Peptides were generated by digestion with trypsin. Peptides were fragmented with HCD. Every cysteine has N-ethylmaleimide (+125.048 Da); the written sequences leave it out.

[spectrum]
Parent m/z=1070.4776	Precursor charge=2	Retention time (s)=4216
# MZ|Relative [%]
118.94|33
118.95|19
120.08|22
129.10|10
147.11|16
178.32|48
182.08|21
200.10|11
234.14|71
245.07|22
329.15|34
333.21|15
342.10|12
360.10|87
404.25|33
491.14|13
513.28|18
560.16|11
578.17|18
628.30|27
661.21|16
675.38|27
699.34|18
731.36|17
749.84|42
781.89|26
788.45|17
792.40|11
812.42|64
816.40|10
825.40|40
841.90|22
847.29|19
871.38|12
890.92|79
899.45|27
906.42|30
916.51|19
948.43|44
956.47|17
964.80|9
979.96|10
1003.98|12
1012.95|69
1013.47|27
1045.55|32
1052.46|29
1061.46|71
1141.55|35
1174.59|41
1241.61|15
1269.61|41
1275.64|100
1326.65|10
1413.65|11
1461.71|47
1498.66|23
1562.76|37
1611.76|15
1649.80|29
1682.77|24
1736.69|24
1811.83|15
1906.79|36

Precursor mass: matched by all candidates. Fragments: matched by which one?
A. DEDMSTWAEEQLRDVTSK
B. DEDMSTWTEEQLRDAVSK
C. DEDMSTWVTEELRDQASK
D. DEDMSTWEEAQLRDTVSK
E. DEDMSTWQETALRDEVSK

Answer: B, DEDMSTWTEEQLRDAVSK.

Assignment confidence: 99%
Peak labels: 129.10 y1-18, 147.11 y1, 234.14 y2, 245.07 b2, 333.21 y3, 342.10 b3-18, 360.10 b3, 404.25 y4, 491.14 b4, 513.28 int. QLRD, 560.16 b5-18, 578.17 b5, 661.21 b6-18, 675.38 y6, 731.36 y12^2, 781.89 y13^2, 788.45 y7, 816.40 y14-18^2, 825.40 y14^2, 847.29 b7-18, 890.92 y15^2, 916.51 y8, 948.43 y16^2, 1012.95 y17^2, 1045.55 y9, 1061.46 parent-18^2, 1174.59 y10, 1275.64 y11, 1461.71 y12, 1562.76 y13, 1649.80 y14, 1736.69 b14, 1906.79 b16